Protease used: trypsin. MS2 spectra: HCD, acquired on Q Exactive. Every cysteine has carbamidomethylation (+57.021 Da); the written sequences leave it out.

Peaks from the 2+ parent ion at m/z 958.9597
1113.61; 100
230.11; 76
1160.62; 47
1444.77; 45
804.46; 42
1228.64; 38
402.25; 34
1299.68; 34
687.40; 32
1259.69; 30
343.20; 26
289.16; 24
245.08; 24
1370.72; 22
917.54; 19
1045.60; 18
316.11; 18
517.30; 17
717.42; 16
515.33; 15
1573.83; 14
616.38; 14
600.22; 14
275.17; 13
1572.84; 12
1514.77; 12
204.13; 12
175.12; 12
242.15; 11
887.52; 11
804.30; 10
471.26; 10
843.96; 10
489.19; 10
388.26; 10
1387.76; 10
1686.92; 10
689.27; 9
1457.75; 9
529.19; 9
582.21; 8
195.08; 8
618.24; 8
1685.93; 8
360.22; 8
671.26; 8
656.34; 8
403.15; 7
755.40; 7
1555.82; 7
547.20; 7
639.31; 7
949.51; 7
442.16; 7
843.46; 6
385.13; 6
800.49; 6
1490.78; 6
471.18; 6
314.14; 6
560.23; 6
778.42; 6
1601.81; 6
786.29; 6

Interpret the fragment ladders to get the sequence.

Charge 2+ and m/z 958.9597 put the neutral mass of the precursor at 1915.905 Da.

Start at 19.018 (water plus a proton) and follow the y series from the C-terminus:
y2 204.13: +185.11 = a gap that could be G + K
y3 275.17: +71.04 = A
y4 388.26: +113.09 = L/I
y5 517.30: +129.04 = E
y7 687.40: +170.10 = a gap that could be A + V, or G + L/I
y8 800.49: +113.09 = L/I
y9 887.52: +87.03 = S
y11 1113.61: +226.09 = a gap that could be E + P
y12 1228.64: +115.03 = D
y13 1299.68: +71.04 = A
y14 1370.72: +71.04 = A
y15 1457.75: +87.03 = S
y16 1514.77: +57.02 = G
y17 1601.81: +87.04 = S
Last y -> MH+ (whole peptide): 315.10 = a gap that could be E + W

b-ion series, N-terminus onward, starting at 1.007 (a proton):
b2 245.08: +244.07 = a gap that could be D + E, or M(+15.99) + P
b3 316.11: +71.03 = A
b4 403.15: +87.04 = S
b6 547.20: +144.05 = a gap that could be G + S
b7 618.24: +71.04 = A
b8 689.27: +71.03 = A
b9 804.30: +115.03 = D

Putting the steps together: [gap 244.07]ASGSAAD[gap 226.09]SL[gap 170.10]ELA[gap 185.11]. This is not a full sequence. L = Leu or Ile.

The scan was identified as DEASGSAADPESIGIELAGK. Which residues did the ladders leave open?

244.07 = DE (calculated 244.070)
226.09 = PE (calculated 226.095)
170.10 = GI (calculated 170.106)
185.11 = GK (calculated 185.116)
The whole peptide comes to 1915.901 Da, against 1915.905 measured.

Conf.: 99%
Matched peaks: 204.13 is y2 | 242.15 is internal-LAG | 245.08 is b2 | 275.17 is y3 | 316.11 is b3 | 385.13 is b4-H2O | 388.26 is y4 | 403.15 is b4 | 442.16 is b5-H2O | 517.30 is y5 | 529.19 is b6-H2O | 547.20 is b6 | 600.22 is b7-H2O | 618.24 is b7 | 671.26 is b8-H2O | 687.40 is y7 | 689.27 is b8 | 786.29 is b9-H2O | 800.49 is y8 | 804.30 is b9 | 887.52 is y9 | 1113.61 is y11 | 1228.64 is y12 | 1299.68 is y13 | 1370.72 is y14 | 1457.75 is y15 | 1514.77 is y16 | 1601.81 is y17
Another precursor seems to contribute: TQLQGQVDQLSTTIINR, 2+, precursor 958.02. Ions: 175.12 is y1 | 230.11 is b2 | 289.16 is y2 | 343.20 is b3 | 402.25 is y3 | 471.26 is b4 | 515.33 is y4 | 616.38 is y5 | 656.34 is b6 | 717.42 is y6 | 755.40 is b7 | 804.46 is y7 | 917.54 is y8 | 1045.60 is y9 | 1160.62 is y10 | 1259.69 is y11 | 1387.76 is y12 | 1444.77 is y13 | 1572.84 is y14 | 1685.93 is y15